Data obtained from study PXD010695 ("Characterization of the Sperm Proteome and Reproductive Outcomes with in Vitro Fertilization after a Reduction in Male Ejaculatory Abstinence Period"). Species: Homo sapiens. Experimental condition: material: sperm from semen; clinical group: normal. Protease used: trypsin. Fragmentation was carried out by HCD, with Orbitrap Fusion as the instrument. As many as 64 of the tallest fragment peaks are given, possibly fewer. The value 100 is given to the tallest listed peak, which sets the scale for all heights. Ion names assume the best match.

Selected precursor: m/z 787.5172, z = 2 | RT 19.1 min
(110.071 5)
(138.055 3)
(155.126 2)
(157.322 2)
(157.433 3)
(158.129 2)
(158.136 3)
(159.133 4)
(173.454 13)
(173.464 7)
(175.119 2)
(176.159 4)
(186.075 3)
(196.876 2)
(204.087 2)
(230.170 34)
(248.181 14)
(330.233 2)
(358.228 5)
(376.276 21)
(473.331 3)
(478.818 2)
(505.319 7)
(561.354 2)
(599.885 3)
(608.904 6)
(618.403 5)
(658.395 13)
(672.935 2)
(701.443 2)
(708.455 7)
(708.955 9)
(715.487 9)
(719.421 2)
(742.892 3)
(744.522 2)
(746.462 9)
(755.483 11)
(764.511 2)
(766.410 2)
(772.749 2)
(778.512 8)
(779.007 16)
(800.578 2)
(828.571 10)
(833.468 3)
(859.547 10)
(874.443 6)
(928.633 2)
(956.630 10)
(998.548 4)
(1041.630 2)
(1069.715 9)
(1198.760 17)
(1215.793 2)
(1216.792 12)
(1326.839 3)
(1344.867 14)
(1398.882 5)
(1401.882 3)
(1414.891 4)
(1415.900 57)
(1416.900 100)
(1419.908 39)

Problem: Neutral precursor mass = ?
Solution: In daltons, 1573.020, from (m/z − 1.00728) × 2.

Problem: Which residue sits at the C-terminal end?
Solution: Lysine, written K.

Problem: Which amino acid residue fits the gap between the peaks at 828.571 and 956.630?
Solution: A residue mass of 128.059, that of glutamine (Q), matches the observed gap of 128.059.

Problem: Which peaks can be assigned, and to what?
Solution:
  230.170 cleaved tag
  330.233 a1
  358.228 b1
  376.276 y1
  478.818 b4(2+)
  505.319 y2
  599.885 b6(2+)
  608.904 y6(2+)
  618.403 y3
  715.487 b2
  746.462 y4
  778.512 parent-H2O(2+)
  779.007 parent-NH3(2+)
  800.578 a3
  828.571 b3
  859.547 y5
  928.633 a4
  956.630 b4
  1069.715 b5
  1198.760 b6
  1216.792 y6

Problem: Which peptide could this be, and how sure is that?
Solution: [TMT6plex]-QK[TMT6plex]LQLEK[TMT6plex], 99%

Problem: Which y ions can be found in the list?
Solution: y1, y2, y3, y4, y5 and y6.

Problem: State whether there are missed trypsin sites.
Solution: Cleavage did not occur after K2; the total is 1.

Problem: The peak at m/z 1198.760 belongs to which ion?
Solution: That peak, m/z 1198.760, is b6: the first 6 residues (QKLQLE), charge 1+.

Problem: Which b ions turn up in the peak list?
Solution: b1, b2, b3, b4, b5 and b6.